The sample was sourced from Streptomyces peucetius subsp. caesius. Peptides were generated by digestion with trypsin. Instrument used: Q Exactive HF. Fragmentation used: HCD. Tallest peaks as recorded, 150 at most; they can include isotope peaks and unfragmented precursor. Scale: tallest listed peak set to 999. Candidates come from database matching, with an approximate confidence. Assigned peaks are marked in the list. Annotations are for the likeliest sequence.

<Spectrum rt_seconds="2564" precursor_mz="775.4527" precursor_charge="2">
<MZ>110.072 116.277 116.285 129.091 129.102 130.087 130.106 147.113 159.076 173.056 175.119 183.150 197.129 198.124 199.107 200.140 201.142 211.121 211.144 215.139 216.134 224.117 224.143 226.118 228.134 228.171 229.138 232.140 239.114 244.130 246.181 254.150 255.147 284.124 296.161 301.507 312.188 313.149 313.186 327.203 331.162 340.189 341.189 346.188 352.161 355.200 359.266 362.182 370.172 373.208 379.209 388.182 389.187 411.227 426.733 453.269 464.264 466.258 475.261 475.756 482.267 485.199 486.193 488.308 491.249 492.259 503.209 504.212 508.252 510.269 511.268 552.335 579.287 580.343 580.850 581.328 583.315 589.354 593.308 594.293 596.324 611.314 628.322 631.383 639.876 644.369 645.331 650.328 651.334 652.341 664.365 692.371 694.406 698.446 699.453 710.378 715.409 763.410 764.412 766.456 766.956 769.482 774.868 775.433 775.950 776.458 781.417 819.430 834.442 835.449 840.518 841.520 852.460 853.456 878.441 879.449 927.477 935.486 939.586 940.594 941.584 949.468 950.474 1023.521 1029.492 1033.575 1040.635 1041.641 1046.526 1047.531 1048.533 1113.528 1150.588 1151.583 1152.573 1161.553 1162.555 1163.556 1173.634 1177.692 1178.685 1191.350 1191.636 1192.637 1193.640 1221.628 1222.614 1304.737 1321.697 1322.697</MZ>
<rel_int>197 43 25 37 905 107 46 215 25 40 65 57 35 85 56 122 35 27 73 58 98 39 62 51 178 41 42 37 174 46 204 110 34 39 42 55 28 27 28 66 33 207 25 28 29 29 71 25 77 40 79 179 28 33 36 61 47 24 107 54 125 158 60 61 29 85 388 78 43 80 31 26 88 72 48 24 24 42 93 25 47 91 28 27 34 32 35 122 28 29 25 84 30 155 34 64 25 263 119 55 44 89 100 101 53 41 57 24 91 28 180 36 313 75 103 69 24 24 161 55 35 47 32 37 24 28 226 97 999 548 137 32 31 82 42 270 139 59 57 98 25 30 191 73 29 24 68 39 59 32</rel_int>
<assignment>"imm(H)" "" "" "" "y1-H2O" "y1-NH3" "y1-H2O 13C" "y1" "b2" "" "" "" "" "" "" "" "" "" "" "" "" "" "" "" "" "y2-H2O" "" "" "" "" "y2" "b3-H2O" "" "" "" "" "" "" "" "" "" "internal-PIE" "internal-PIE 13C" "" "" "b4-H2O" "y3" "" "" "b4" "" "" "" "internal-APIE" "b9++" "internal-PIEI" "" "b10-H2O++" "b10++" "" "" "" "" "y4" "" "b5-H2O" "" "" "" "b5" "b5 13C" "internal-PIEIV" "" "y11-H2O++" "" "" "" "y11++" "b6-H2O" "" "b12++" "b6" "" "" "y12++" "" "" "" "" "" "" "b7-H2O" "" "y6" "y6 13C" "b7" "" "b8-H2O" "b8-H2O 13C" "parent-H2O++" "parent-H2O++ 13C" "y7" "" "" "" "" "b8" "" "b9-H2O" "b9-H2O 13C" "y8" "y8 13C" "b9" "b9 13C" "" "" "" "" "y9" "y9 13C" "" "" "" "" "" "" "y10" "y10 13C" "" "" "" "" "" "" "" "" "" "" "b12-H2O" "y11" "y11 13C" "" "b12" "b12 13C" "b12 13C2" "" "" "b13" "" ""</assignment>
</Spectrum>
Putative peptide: GTLTHTVAAPIEIVK [confident]
Mods: none
Molecular formula: C70H120N18O21
Share of listed intensity explained: 45%
Organism: Streptomyces peucetius
Measured neutral mass: 1548.891 Da
Apparently also in the isolation window: DGSKDPADLAAEFGR (2+), giving b2 173.056, y1 175.119, y2 232.140, y3 379.209, b4 388.182, b5 503.209, y4 508.252, y5 579.287, y6 650.328, y8 878.441, y9 949.468, y10 1046.526, y11 1161.553